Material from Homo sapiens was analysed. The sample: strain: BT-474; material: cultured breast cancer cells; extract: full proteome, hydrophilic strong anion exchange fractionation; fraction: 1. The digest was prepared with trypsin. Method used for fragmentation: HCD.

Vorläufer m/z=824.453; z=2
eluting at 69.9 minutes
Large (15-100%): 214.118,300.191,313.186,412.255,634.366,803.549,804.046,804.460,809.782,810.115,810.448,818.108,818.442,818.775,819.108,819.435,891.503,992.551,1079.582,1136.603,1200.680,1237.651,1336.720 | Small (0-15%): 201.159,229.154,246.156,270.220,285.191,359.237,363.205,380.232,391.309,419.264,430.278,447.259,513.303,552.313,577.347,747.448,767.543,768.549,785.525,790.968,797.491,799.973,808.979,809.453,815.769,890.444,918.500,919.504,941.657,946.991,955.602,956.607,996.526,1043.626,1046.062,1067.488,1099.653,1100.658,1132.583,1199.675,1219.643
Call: (+42.01)-VAVVTGSTSGIGFAIAR
Certainty: near certain
Competing matches: none in contention
PTMs: acetylation on the N-terminus
Formula: C73H122N20O23
Calculated mass: 1646.8992 Da
Explained intensity: 24%
Cleavages seen: 12 of 16
Protein match: Dehydrogenase/reductase SDR family member 2, mitochondrial (DHRS2, Q13268)
Protein's organism: Homo sapiens
Observed mass: 1646.891 Da
Residues the ladder does not order: V1-V3, S9-G10, A16-R17
Peak identities: 1237.651 [y13], 1136.603 [y12], 1336.720 [y14], 634.366 [y6], 891.503 [y9], 300.191 [int. VVT], 1079.582 [y11], 992.551 [y10], 246.156 [y2], 430.278 [y4], 1219.643 [y13-H2O], 577.347 [y5], 996.526 [b11-H2O], 359.237 [y3], 747.448 [y7]